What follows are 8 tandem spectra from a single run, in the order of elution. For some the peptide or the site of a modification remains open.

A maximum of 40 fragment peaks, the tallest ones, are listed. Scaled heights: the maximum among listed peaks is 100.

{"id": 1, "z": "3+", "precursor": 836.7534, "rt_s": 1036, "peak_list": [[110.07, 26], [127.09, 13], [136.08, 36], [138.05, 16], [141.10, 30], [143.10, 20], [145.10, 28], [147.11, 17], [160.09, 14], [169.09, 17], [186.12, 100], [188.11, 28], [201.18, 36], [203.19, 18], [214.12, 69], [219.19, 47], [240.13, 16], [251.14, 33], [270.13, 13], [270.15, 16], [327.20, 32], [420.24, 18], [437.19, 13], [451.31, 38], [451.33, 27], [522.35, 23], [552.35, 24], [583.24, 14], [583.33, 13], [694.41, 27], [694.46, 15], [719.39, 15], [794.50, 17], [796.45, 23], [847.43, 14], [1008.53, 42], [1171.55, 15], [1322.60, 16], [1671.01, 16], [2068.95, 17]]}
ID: NVIIWGNHSSTQYPDVNHATVR (0.85)
Formula: C110H166N34O34
Peak assignments: 583.33 = y5, 796.45 = y7, 1008.53 = y9, 2068.95 = y18, 214.12 = b2, 327.20 = b3, 186.12 = a2, 110.07 = imm. H, 136.08 = imm. Y

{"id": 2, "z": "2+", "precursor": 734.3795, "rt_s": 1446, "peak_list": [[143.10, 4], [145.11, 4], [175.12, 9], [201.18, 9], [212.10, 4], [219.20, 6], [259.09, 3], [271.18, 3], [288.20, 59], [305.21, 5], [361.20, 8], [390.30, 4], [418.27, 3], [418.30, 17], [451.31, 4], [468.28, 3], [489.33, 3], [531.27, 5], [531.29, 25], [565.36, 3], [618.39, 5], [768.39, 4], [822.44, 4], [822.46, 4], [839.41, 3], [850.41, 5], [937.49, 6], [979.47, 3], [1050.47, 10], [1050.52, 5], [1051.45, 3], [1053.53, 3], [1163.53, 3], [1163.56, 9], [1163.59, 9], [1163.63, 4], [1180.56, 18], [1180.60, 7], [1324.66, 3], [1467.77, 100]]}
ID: [iTRAQ8plex]-LAEGFN[Deamidated]GADLR (0.99)
Formula: C57[13C]7H102N17[15N]O21
Peak assignments: 175.12 = y1, 288.20 = y2, 531.29 = y5, 850.41 = y8, 979.47 = y9, 1050.47 = y10, 418.30 = b1, 489.33 = b2, 618.39 = b3, 822.46 = b5, 937.49 = b6, 1180.56 = b9, 271.18 = y2-NH3, 1163.56 = b9-NH3, 390.30 = a1, 305.21 = tag ion

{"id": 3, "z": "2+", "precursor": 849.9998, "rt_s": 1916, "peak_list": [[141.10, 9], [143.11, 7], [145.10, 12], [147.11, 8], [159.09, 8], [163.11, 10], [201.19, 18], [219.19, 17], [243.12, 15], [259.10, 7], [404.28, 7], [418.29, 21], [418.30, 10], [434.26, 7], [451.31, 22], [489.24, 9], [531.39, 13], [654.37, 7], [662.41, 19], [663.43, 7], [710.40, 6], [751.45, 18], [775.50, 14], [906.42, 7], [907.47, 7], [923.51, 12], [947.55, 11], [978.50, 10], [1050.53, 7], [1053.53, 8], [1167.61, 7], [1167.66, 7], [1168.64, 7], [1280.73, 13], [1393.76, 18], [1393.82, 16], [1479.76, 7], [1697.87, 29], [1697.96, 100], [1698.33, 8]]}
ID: [iTRAQ8plex]-LLMIGDSGVGK[iTRAQ8plex] as its M+1 isotope (0.99)
Formula: C61[13C]14H132N18[15N]2O21S
Peak assignments: 451.31 = y1, 751.45 = y5, 923.51 = y7, 1167.61 = y9, 1280.73 = y10, 418.30 = b1, 531.39 = b2, 662.41 = b3, 775.50 = b4, 947.55 = b6

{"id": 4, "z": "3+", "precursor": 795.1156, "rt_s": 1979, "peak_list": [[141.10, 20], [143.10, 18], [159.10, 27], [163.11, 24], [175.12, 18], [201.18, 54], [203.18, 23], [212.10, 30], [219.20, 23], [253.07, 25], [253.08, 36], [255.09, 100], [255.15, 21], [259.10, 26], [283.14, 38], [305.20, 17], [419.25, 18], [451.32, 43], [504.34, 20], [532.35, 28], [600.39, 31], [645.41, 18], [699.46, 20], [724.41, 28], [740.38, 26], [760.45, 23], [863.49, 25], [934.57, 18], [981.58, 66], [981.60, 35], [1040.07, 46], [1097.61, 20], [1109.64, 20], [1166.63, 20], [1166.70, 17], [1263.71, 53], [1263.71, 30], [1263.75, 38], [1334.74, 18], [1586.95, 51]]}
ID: [iTRAQ8plex]-NILN[Deamidated]GTVFREPILC[Carbamidomethyl]K[iTRAQ8plex] (0.45); [iTRAQ8plex]-NILN[Deamidated]GTVFREPIIC[Carbamidomethyl]K[iTRAQ8plex] (0.15)
Peak assignments under the best match: 451.32 = y1, 934.57 = y5, 419.25 = b1, 532.35 = b2, 645.41 = b3, 760.45 = b4, 724.41 = y9-H2O 2+, 504.34 = a2

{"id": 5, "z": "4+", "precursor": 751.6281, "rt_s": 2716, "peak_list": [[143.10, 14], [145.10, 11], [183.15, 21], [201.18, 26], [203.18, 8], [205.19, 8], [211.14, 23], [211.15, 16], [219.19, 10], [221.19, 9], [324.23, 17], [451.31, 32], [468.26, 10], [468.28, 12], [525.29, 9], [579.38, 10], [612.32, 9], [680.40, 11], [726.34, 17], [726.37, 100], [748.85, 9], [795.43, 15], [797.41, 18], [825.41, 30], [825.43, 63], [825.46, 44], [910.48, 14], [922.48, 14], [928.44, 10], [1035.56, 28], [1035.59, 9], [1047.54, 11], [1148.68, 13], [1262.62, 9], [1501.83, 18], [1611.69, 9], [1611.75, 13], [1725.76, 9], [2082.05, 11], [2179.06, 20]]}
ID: [iTRAQ8plex]-YGSNVPLLLMN[Deamidated]SFNTHDDTQK[iTRAQ8plex] (0.75); [iTRAQ8plex]-YGSNVPLLLMNSFN[Deamidated]THDDTQK[iTRAQ8plex] (0.15)
Peak assignments under the best match: 451.31 = y1, 579.38 = y2, 910.48 = y5, 1047.54 = y6, 1262.62 = y8, 1611.75 = y11, 928.44 = y13 2+, 2082.05 = y15, 2179.06 = y16, 468.28 = b1, 525.29 = b2, 612.32 = b3, 726.37 = b4, 825.46 = b5, 922.48 = b6, 1035.59 = b7, 1148.68 = b8, 1725.76 = y12-NH3, 324.23 = int. PLL

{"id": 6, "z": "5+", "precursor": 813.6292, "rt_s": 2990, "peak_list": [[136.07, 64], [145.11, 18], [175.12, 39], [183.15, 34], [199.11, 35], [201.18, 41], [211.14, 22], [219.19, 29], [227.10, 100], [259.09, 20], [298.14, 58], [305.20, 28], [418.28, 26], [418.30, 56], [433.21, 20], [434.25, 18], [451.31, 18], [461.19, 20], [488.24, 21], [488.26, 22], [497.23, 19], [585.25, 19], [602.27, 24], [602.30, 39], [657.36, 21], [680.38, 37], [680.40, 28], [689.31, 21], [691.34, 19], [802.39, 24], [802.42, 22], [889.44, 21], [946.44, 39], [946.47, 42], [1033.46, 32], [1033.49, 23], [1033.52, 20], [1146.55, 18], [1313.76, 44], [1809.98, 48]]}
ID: [iTRAQ8plex]-IFN[Deamidated]GSGK[iTRAQ8plex]PIDNGPPILPEAYLDISGSSINPSER (0.85)
Formula: C167[13C]14H287N45[15N]2O58
Peak assignments: 175.12 = y1, 488.24 = y4, 602.30 = y5, 802.42 = y7, 889.44 = y8, 946.47 = y9, 1033.49 = y10, 418.30 = b1, 680.40 = b3, 1313.76 = b7, 1809.98 = b12, 585.25 = y5-NH3, 298.14 = int. PEA, 497.23 = int. PIDNG, 689.31 = int. PEAYLD, 136.07 = imm. Y

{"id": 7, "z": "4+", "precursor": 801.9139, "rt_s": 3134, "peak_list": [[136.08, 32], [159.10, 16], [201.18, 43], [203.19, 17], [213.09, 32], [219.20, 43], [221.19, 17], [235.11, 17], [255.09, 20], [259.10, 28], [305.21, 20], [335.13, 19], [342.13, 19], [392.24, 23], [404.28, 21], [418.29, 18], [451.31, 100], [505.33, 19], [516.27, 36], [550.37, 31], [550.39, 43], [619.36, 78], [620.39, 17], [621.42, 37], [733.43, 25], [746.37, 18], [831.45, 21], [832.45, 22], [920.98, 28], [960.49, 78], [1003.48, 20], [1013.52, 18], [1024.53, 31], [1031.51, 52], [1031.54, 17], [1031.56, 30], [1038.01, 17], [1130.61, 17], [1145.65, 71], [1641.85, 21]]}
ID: [iTRAQ8plex]-SINPDEAVAYGAAVQAAILSGEGNEK[iTRAQ8plex], carrying a sodium ion in place of a proton (+21.982 Da) at an undetermined site (0.40)
Peak assignments: 451.31 = y1, 1641.85 = y13, 920.98 = y16 2+, 392.24 = b1, 505.33 = b2, 619.36 = b3, 831.45 = b5, 960.49 = b6, 1031.54 = b7, 1130.61 = b8, 1013.52 = b7-H2O, 342.13 = int. PDE, 136.08 = imm. Y, 305.21 = tag ion, 832.45 = b5 13C

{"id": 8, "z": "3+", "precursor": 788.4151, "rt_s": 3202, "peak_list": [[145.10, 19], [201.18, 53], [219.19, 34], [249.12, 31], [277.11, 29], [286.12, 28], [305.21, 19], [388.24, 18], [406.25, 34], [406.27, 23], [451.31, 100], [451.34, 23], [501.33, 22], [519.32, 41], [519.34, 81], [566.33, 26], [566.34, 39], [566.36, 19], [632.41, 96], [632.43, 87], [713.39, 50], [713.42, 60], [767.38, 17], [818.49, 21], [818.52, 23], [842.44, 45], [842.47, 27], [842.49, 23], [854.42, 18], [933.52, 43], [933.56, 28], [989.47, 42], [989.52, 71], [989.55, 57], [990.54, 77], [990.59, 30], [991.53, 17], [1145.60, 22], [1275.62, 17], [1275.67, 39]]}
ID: [iTRAQ8plex]-TIIWN[Deamidated]GPMGVFEFDK[iTRAQ8plex] (0.99)
Formula: C97[13C]14H167N23[15N]2O29S
Peak assignments: 451.31 = y1, 566.34 = y2, 713.42 = y3, 842.47 = y4, 989.52 = y5, 1145.60 = y7, 406.25 = b1, 519.34 = b2, 632.43 = b3, 818.52 = b4, 933.52 = b5, 990.54 = b6, 1275.67 = b9, 501.33 = b2-H2O, 249.12 = int. FE-CO, 277.11 = int. FE, 286.12 = int. GPM, 305.21 = tag ion

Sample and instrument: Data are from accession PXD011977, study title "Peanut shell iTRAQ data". Organism(s): Arachis hypogaea. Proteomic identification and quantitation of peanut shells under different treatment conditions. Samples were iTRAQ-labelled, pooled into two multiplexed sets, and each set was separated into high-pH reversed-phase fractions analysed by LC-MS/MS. Experimental condition: run type: fraction series; material: shell; extract: high-pH reversed-phase peptide fraction; itraq channels: mixed treatment conditions. The digestion used trypsin. Spectra from TripleTOF 5600.